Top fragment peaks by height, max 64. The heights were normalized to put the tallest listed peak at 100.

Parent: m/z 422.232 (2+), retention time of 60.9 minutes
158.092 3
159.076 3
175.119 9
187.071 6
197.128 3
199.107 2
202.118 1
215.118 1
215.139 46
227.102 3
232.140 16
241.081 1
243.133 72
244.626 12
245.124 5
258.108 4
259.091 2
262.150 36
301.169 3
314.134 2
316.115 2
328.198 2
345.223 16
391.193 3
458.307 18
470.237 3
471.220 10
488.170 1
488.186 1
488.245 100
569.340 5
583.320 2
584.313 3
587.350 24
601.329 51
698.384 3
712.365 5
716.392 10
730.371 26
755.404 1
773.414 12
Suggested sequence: IEIPESR
Confidence: 0.99
PTMs: none | Elemental formula: C36H62N10O13 | Calculated mass: 842.4498 Da | Observed mass: 842.449 Da | Order not fixed by the main ion series: none
Assigned peaks: y4+ (488.245); b2+ (243.133); y5+ (601.329); a2+ (215.139); y2+ (262.150); y6+ (730.371); y4++ (244.626); y4-NH3+ (471.220); y1+ (175.119); y2-NH3+ (245.124); y6-H2O+ (712.365); int. PE (227.102); y3+ (391.193); y4-H2O+ (470.237); y1-NH3+ (158.092); y5++ (301.169); int. PE-CO (199.107); y5-H2O+ (583.320); int. PES (314.134)
Another precursor seems to contribute: AGEELLGR, 2+, precursor 422.73. Ions: y2+ (232.140); b3+ (258.108); y3+ (345.223); y4+ (458.307); y5+ (587.350); y6+ (716.392); y7+ (773.414)

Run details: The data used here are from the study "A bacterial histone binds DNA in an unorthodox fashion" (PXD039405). Conditions of this sample: organism: Bdellovibrio bacteriovorus; material: cells; extract: whole cell extract; method: Q Exactive, HCD, 120 min gradient. The peptides result from digestion with trypsin. The fragments were produced by HCD.